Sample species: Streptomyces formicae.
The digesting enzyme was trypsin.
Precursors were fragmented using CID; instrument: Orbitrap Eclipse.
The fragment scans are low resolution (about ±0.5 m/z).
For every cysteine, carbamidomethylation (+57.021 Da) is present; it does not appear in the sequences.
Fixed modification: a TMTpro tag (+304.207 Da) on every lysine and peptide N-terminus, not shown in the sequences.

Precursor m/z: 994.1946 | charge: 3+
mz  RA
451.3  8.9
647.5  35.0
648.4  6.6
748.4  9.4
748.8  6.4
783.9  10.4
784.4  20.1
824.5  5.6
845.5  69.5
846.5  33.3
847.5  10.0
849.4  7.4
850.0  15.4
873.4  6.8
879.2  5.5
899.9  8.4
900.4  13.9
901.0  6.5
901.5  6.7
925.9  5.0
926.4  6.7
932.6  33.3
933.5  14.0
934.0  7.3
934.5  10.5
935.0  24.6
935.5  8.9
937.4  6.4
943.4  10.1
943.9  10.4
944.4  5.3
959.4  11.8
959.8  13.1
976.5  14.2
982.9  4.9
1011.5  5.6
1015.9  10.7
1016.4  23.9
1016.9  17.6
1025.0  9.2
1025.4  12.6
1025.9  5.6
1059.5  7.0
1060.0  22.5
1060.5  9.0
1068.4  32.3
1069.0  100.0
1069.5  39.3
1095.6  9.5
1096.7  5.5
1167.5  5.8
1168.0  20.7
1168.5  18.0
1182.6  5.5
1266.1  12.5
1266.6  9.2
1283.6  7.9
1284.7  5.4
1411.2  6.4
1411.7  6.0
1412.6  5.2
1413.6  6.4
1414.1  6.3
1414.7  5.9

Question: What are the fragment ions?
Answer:
mz,ion
451.3,y1
647.5,y3
845.5,y5
932.6,y6
1095.6,y7
1182.6,y8
1283.6,y9
873.4,b5
783.9,b11²⁺
849.4,b12²⁺
900.4,b13²⁺
943.9,b14²⁺
1025.4,b15²⁺
1069.0,b16²⁺
1168.0,b18²⁺
1015.9,b15-H2O²⁺
1059.5,b16-H2O²⁺
748.4,y4 or b10²⁺
648.4,y3 M+1
846.5,y5 M+1
933.5,y6 M+1
1096.7,y7 M+1
1284.7,y9 M+1

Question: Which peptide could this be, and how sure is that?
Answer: EARPDFNFTLAMTSYSPTPVK 99%